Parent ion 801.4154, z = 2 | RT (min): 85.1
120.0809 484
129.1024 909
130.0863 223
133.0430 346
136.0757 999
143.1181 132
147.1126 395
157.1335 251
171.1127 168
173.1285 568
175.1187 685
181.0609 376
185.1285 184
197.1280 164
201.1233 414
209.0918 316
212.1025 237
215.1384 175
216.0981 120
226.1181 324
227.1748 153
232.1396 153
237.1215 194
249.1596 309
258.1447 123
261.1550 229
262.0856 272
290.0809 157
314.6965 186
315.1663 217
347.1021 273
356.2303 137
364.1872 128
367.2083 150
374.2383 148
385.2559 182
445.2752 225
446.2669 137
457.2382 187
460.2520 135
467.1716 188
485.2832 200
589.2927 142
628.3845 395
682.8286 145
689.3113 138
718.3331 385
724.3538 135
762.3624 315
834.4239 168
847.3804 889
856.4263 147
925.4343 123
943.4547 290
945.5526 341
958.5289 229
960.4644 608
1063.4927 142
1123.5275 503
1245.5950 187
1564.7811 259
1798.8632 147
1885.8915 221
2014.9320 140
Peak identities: 147.1126 is y1 +K, 261.1550 is y2 +N, 374.2383 is y3 +L, 445.2752 is y4 +A, 958.5289 is y9, 185.1285 is b2 +AL, 129.1024 is y1-18, 130.0863 is y1-17, 356.2303 is y3-18, 157.1335 is a2, 133.0430 is immonium C(cam)
Top candidate: ALC(cam)EGLAQSNIALNK
Estimated probability: 90%
Runners-up: none
Chemical formula: C67H116N20O23S; Calculated mass: 1600.8243 Da; Explained intensity: 19%; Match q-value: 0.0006; Protein match: Putative 50s ribosomal protein L20 (A0A3Q0KBS3); Position in protein: 74-88; Organism: Schistosoma mansoni; Stretches of unproven order: A1-L2, C3-L6, A7-I11

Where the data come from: In terms of species, the sample is from Schistosoma mansoni. Experimental condition: material: male head; time: adult, 45 days after mouse infection; sex: male. Digestion was done with trypsin.